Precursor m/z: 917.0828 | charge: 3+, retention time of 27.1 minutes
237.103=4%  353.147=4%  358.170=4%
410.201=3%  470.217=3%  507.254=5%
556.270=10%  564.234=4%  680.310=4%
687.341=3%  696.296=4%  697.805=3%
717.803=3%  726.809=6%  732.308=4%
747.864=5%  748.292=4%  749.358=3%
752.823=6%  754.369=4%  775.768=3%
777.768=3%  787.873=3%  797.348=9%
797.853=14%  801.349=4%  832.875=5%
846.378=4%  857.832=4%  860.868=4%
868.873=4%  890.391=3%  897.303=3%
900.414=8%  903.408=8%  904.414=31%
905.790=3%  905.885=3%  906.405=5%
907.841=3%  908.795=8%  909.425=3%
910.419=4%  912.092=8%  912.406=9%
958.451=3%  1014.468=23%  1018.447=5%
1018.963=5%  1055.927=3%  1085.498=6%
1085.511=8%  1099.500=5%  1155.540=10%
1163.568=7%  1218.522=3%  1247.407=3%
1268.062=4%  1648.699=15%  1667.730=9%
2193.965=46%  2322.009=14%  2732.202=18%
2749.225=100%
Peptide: VDVNQGTTDVDSPTAAAAGGTM(ox)NYVTR, carrying a sodium ion in place of a proton (+21.982 Da) at an undetermined site
Certainty: 0.40
Observed mass: 2748.227 Da
Peak assignments:
237.103=4%[?]  353.147=4%[?]  358.170=4%[?]
410.201=3%[b4-H2O]  470.217=3%[y8-H2O 2+]  507.254=5%[?]
556.270=10%[b5]  564.234=4%[?]  680.310=4%[?]
687.341=3%[?]  696.296=4%[?]  697.805=3%[?]
717.803=3%[?]  726.809=6%[?]  732.308=4%[?]
747.864=5%[?]  748.292=4%[?]  749.358=3%[?]
752.823=6%[?]  754.369=4%[?]  775.768=3%[?]
777.768=3%[?]  787.873=3%[?]  797.348=9%[?]
797.853=14%[?]  801.349=4%[?]  832.875=5%[?]
846.378=4%[?]  857.832=4%[?]  860.868=4%[y17 2+]
868.873=4%[?]  890.391=3%[?]  897.303=3%[?]
900.414=8%[y7]  903.408=8%[?]  904.414=31%[?]
905.790=3%[?]  905.885=3%[?]  906.405=5%[?]
907.841=3%[?]  908.795=8%[?]  909.425=3%[?]
910.419=4%[y18 2+]  912.092=8%[?]  912.406=9%[b9-H2O]
958.451=3%[?]  1014.468=23%[y9]  1018.447=5%[y20 2+]
1018.963=5%[?]  1055.927=3%[?]  1085.498=6%[y10]
1085.511=8%[?]  1099.500=5%[?]  1155.540=10%[?]
1163.568=7%[y12-CH4SO]  1218.522=3%[y24 2+]  1247.407=3%[?]
1268.062=4%[y25 2+]  1648.699=15%[?]  1667.730=9%[?]
2193.965=46%[y22]  2322.009=14%[y23]  2732.202=18%[?]
2749.225=100%[prec]

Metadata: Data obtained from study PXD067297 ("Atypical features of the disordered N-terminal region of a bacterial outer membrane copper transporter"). Species sampled: Caulobacter vibrioides NA1000. Recorded for this sample: strain: NA1000; medium: PYE. Proteins were subjected to digestion with trypsin. Instrument: timsTOF Pro.